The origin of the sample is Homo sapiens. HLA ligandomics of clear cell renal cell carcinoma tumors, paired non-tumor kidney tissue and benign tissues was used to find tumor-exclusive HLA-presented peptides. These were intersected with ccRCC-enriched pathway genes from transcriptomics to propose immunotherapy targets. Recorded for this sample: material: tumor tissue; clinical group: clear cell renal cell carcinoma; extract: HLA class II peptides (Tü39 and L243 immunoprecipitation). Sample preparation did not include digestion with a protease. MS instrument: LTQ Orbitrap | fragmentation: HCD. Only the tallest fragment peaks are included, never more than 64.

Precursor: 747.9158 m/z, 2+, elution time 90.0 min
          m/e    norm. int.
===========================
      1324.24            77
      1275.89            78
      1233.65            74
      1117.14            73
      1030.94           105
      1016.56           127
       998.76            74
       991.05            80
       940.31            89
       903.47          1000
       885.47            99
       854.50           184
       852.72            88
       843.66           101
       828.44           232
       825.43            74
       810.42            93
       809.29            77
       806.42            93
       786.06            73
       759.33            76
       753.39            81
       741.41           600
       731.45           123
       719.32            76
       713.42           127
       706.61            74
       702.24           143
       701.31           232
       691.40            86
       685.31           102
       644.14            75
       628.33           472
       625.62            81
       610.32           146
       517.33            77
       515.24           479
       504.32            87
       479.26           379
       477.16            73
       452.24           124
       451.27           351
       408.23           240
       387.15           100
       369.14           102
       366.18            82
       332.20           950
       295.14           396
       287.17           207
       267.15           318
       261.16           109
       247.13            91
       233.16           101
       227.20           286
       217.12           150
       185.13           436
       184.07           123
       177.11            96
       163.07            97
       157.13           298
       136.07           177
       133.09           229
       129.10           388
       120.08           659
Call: AIFFLPDSSKLLSG
Conf.: secure
Formula: C71H111N15O20
Share of listed intensity explained: 48%
Protein match: Mannosyl-oligosaccharide 1,2-alpha-mannosidase IA (MAN1A1, P33908)
Residues: 58-71
Organism: Homo sapiens
Assigned peaks:
903.47: y9
332.20: b3
120.08: F immonium
515.24: int. PDSSK
628.33: int. PDSSKL
185.13: b2
479.26: b4
451.27: a4
157.13: a2
408.23: int. IFF
1016.56: y10
452.24: y9++
387.15: int. PDSS
885.47: y9-H2O
163.07: y2
806.42: y8
691.40: y7
517.33: y5